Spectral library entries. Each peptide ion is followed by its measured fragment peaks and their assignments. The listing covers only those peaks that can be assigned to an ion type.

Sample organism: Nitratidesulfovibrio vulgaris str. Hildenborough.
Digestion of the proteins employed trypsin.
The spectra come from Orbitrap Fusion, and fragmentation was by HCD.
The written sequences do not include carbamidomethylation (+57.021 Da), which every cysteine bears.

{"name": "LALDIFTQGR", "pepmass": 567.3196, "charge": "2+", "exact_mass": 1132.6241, "peak_mz": [120.081,157.134,175.119,185.129,229.119,232.141,300.156,342.205,343.173,413.241,461.248,608.318,721.402,836.431,949.515,1020.556], "i": [63,451,83,610,81,77,89,57,60,251,387,885,549,999,655,285], "annotation": ["immonium F","a2","y1","b2","LD internal","y2","ALD internal","LDI internal","y3-NH3","b4","y4","y5","y6","y7","y8","y9"]}
ID confidence: secure

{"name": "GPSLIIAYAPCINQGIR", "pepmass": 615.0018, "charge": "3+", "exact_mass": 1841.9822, "peak_mz": [101.071,136.076,175.119,345.225,440.290,468.284,479.252,587.330,652.409,700.415,815.480,860.444,957.495], "i": [68,481,361,179,83,112,753,435,269,450,207,381,999], "annotation": ["immonium Q","immonium Y","y1","y3","a5","b5","y8++","y5","b7","y6","b8","y7","y8"]}
ID confidence: secure

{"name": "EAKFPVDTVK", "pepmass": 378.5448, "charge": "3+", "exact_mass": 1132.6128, "peak_mz": [120.081,129.103,130.087,147.114,246.182,298.141,311.172,316.151,347.231,444.248,458.241,462.258,476.251,555.298], "i": [207,600,223,357,152,81,73,46,90,73,999,387,74,258], "annotation": ["immonium F","y1-H2O","y1-NH3","y1","y2","VDT-H2O internal","b3-H2O","VDT internal","y3","y4-H2O","b4-H2O","y4","b4","b5-H2O"]}
ID confidence: secure

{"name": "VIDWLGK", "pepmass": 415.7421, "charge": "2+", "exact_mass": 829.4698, "peak_mz": [129.103,130.087,147.113,159.092,185.166,186.125,187.108,204.135,213.160,317.220,472.220,503.299,618.327,731.412], "i": [438,75,211,285,999,117,35,868,61,541,51,269,639,208], "annotation": ["y1-H2O","y1-NH3","y1","immonium W","a2","y2-H2O","y2-NH3","y2","b2","y3","DWLG internal","y4","y5","y6"]}
ID confidence: secure

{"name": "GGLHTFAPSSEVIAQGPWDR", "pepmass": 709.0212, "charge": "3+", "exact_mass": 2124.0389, "peak_mz": [101.071,102.056,110.072,157.134,175.120,185.093,185.129,185.166,199.072,200.104,201.124,213.161,217.083,229.119,284.141,287.143,290.147,313.188,316.152,337.200,341.163,365.195,370.678,391.204,399.168,401.169,434.722,466.242,469.231,476.227,500.238,533.754,542.759,556.255,573.281,583.289,585.317,592.293,595.304,612.291,613.271,613.314,630.302,656.352,666.339,684.350,740.349,741.336,758.362,781.407,829.399,850.423,868.436,925.458,937.454,942.483,955.466,1041.553,1056.515,1066.501,1084.510,1155.586,1156.581,1165.569,1183.578,1296.666,1297.665], "i": [14,83,33,52,235,20,44,45,57,40,13,32,49,13,14,18,62,16,20,17,13,38,65,34,20,77,18,52,89,32,15,197,208,20,295,47,18,122,44,16,50,72,978,61,112,626,47,207,510,12,999,46,81,37,94,648,79,105,34,127,578,17,18,40,278,17,17], "annotation": ["immonium Q","immonium E","immonium H","IA-CO internal","y1","PS internal","IA internal","VI-CO internal","SE-H2O internal","AQ internal","EV-CO internal","VI internal","SE internal","EV internal","PW internal","y4++","y2","IAQ internal","SEV internal","a4","GPW internal","b4","y6-H2O++","b8++","PWD internal","PSSE internal","b9++","b5","b10-H2O++","y3","PSSEV internal","b11-H2O++","b11++","y4-NH3","y4","b12-H2O++","a6","b12++","b6-H2O","y5-H2O","y5-NH3","b6","y5","a7","b7-H2O","b7","y6-H2O","y6-NH3","y6","b8","y7","b9-H2O","b9","y8-NH3","b10-H2O","y8","b10","y9","a11","b11-H2O","b11","a12","a12 isotope","b12-H2O","b12","b13","b13 isotope"]}
ID confidence: secure

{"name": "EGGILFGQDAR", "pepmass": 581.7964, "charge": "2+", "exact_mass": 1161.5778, "peak_mz": [102.055,169.062,175.120,244.094,246.157,329.184,339.168,357.179,546.266,693.334,806.419,919.504], "i": [23,53,82,268,337,232,187,54,542,999,768,44], "annotation": ["a1","b2-H2O","y1","b3","y2","a4","b4-H2O","b4","y5","y6","y7","y8"]}
ID confidence: secure